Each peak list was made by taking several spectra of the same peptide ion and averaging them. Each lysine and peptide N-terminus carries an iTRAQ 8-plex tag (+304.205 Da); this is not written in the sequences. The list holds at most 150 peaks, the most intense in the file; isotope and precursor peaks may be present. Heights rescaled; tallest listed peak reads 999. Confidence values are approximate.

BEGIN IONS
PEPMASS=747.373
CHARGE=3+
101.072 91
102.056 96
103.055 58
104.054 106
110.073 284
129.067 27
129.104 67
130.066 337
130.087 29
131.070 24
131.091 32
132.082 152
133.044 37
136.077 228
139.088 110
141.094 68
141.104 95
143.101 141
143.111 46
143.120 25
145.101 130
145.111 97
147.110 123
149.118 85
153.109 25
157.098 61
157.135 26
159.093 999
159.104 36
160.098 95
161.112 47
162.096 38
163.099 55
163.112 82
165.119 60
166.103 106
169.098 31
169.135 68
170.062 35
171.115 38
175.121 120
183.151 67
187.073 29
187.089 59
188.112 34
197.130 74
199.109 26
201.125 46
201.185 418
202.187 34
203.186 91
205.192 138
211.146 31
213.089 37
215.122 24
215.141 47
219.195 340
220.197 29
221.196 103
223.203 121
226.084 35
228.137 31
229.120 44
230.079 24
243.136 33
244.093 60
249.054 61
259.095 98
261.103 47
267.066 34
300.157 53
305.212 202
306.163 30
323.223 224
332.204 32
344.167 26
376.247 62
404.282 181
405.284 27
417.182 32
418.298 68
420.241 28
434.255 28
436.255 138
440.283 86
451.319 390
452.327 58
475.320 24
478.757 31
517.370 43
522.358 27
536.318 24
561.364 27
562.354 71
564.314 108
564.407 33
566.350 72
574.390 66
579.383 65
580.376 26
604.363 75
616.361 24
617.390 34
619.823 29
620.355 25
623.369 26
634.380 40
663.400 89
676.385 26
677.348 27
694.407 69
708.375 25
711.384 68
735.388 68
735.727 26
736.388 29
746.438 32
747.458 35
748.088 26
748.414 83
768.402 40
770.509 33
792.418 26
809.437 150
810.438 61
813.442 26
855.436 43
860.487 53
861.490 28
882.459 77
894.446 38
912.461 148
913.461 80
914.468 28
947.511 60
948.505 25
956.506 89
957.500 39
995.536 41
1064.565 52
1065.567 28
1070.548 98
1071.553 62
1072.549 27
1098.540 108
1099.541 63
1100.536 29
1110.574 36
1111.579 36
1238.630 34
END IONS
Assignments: y1 451.319, y2 579.383, y3 694.407, y4 809.437, y5 956.506, y5^2+ 478.757, b1 436.255, b2 564.314, b3 711.384, b4 768.402, b5 855.436, b6 912.461, b7 1098.540, y2-H2O 561.364, y2-NH3 562.354, y4-NH3 792.418, b6-H2O 894.446, a2 536.318, a7 1070.548, imm(Q) 101.072, imm(M) 104.054, imm(W) 159.093, intact tag 305.212, imm(W) M+1 160.098, y1 M+1 452.327, y2 M+1 580.376, y4 M+1 810.438, b6 M+1 913.461, b6 M+2 914.468, y5 M+1 957.500, a7 M+1 1071.553, a7 M+2 1072.549, b7 M+1 1099.541, b7 M+2 1100.536
ID: MQFGSGWWFN[Deamidated]DQK
Certainty: almost certain
Modifications: deamidation on N10 | Backbone bonds with an ion: 12 of 12 | Taxon: Escherichia coli

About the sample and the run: Source organism: Escherichia coli. Tandem mass spectra were obtained by HCD.